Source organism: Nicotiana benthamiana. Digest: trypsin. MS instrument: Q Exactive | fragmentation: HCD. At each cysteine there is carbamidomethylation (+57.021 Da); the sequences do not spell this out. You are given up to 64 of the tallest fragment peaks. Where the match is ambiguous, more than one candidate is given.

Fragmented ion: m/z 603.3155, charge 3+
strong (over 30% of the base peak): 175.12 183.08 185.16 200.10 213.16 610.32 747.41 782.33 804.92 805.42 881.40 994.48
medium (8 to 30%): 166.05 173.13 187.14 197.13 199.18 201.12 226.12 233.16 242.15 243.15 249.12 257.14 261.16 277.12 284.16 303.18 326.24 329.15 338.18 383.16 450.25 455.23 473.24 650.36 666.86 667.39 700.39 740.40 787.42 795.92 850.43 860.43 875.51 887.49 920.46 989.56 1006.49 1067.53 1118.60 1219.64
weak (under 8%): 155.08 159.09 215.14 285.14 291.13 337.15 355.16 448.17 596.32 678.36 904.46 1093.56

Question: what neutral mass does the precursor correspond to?
1806.925 Da, i.e. (m/z − 1.00728) × 3.

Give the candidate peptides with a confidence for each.
AQEFLTENKPSLFQR
Certainty: very strong, 99%
Next best: n/a

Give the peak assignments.
  175.12 y_1
  183.08 b_2-NH3
  200.10 b_2
  303.18 y_2
  329.15 b_3
  450.25 y_3
  473.24 int. TENK
  610.32 y_10++
  650.36 y_5
  666.86 y_11++
  740.40 y_12++
  747.41 y_6
  795.92 y_13-H2O++
  804.92 y_13++
  805.42 y_13++ 13C
  860.43 y_14-NH3++
  875.51 y_7
  989.56 y_8
  1118.60 y_9
  1219.64 y_10
Probable co-eluting peptide: IVIVDVDDYR, 2+, precursor 603.82. Ions: b_2 213.16, b_3 326.24, y_2 338.18, y_6 782.33, y_7 881.40, y_8 994.48, y_9 1093.56